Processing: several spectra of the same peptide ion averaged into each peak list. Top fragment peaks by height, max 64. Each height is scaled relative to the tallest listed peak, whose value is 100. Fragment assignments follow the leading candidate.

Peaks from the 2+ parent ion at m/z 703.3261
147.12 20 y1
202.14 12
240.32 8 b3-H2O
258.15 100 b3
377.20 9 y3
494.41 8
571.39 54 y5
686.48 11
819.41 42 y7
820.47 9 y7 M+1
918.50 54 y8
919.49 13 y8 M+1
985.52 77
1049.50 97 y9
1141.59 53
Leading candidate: SIGVMVM(+15.99)THGDDK (very high)
Modified residues: oxidation on M7
Chemical formula: C57H96N16O21S2
Monoisotopic mass: 1404.6377 Da
Matched intensity: 72%

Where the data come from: The sample was prepared from Zea mays. Precursors were fragmented using HCD. Fragment tolerance: 0.5 m/z.